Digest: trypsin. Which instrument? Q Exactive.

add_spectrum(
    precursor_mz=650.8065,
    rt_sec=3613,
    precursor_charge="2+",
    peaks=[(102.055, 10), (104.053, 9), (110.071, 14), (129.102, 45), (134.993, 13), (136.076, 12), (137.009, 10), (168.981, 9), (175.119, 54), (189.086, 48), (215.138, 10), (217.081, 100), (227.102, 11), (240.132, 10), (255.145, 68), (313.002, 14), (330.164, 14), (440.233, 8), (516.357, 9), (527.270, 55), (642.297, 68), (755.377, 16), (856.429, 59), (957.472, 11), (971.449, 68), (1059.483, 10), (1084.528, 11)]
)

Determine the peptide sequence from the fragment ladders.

A neutral mass of 1299.598 Da follows from the precursor at m/z 650.8065 with charge 2+.

The y series goes from the C-terminus, and its starting value is water plus a proton (19.018):
y1 175.119: +156.101 = R
y3 440.233: +265.114 = a gap, perhaps H + Q
y4 527.270: +87.037 = S
y5 642.297: +115.027 = D
y6 755.377: +113.080 = L/I
y7 856.429: +101.052 = T
y8 971.449: +115.020 = D
y9 1084.528: +113.079 = L/I
Beyond the last y ion, up to the whole peptide (MH+): 216.08 = a gap, perhaps D + T, or E + S

Take a proton (1.007) as the start and read the b series from the N-terminus:
b2 217.081: +216.074 = a gap, perhaps D + T, or E + S
b3 330.164: +113.083 = L/I

These steps get as far as <gap 216.074>LDTLDS<gap 265.114>R, leaving the gaps open. L stands for leucine or isoleucine, which have the same mass.

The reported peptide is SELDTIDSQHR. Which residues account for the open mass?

The gap of 216.074 is SE, calculated 216.075.
The gap of 265.114 is QH, calculated 265.117.
The peptide's calculated mass is 1299.606 Da.

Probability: 90%
Marked peaks:
mz,ion
102.055,E immonium
110.071,H immonium
175.119,y(1)
189.086,a(2)
215.138,internal-TI
217.081,b(2)
330.164,b(3)
440.233,y(3)
527.270,y(4)
642.297,y(5)
755.377,y(6)
856.429,y(7)
971.449,y(8)
1084.528,y(9)